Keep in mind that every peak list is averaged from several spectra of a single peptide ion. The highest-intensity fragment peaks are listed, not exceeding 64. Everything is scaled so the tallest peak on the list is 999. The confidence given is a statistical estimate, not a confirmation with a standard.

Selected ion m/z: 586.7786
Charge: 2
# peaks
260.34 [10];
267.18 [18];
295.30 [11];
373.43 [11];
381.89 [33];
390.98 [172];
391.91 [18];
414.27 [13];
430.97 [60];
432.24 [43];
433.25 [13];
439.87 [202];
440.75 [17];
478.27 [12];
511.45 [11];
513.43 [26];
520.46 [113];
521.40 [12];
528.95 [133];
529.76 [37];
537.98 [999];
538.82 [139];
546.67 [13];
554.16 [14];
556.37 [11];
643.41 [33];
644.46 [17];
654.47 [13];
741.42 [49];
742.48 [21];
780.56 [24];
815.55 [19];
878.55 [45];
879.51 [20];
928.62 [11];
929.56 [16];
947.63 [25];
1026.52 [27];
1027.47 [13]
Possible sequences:
  FFHSNS[Phospho]ILK, probable
  FFHS[Phospho]NSILK, outside chance
Modified residues: phosphorylation on S6 | Chemical formula: C52H78N13O16P | Theoretical neutral mass: 1171.5427 Da | Share of listed intensity explained: 73% | Backbone bonds with an ion: 4 of 8
Labelled peaks, assuming the first:
741.42 y6
878.55 y7
439.87 y7^2
513.43 y8^2
432.24 b3
1026.52 b8
556.37 y5-H3PO4
643.41 y6-H3PO4
780.56 y7-H3PO4
390.98 y7-H3PO4^2
430.97 y7-H2O^2
815.55 b7-H3PO4
928.62 b8-H3PO4
537.98 parent-H3PO4^2
433.25 b3 13C
644.46 y6-H3PO4 13C
742.48 y6 13C
879.51 y7 13C
1027.47 b8 13C

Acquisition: The sample was sourced from Plasmodium falciparum. Tandem mass spectra were obtained by CID. Fragments were measured at unit resolution, so match them within 0.5 m/z.